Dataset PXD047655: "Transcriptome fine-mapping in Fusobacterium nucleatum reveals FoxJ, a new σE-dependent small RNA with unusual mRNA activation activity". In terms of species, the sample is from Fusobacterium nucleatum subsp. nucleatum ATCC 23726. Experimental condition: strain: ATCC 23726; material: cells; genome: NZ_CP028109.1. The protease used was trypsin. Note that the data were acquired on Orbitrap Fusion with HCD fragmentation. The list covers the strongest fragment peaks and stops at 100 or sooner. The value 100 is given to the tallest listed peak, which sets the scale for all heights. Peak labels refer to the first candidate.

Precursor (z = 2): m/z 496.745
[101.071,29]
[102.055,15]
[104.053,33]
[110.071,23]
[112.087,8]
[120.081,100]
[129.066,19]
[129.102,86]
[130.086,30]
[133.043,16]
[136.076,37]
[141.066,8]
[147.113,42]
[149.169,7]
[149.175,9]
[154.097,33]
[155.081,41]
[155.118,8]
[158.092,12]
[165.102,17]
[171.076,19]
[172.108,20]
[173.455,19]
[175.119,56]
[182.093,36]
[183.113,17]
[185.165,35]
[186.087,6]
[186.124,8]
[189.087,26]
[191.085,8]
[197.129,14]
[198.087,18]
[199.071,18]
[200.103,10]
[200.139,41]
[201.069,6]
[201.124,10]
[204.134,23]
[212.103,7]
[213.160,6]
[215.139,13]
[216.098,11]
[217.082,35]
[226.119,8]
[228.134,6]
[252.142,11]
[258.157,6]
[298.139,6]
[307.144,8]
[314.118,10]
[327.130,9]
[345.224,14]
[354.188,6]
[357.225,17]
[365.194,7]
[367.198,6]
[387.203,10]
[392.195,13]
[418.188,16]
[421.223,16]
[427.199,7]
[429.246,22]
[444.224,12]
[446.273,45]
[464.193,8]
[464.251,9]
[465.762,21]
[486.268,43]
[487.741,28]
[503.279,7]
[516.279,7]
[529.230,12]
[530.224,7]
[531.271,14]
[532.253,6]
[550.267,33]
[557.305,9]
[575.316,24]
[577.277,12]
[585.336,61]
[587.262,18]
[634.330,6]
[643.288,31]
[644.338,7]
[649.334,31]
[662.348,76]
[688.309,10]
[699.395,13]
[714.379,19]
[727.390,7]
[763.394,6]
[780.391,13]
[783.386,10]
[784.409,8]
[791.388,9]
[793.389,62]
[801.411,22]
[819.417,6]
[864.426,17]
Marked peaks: 175.119 y1 +R; 345.224 y3 +GI; 446.273 y4 +T; 575.316 y5 +E; 662.348 y6 +S; 793.389 y7 +M; 864.426 y8 +A; 200.103 b2 +QA; 158.092 y1-NH3; 429.246 y4-NH3; 557.305 y5-H2O; 644.338 y6-H2O; 182.093 b2-H2O; 314.118 b3-NH3; 101.071 a1; 172.108 a2; 487.741 precursor-H2O^2; 102.055 E immonium; 104.053 M immonium; 112.087 R-NH3 immonium
Ranking:
1. QAMSETGIR: very strong
Elemental formula: C39H69N13O15S; Calculated mass: 991.4757 Da; Explained intensity: 27%; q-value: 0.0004; Taxon: Fusobacterium nucleatum; Precursor neutral mass: 991.475 Da; Stretches of unproven order: G7-I8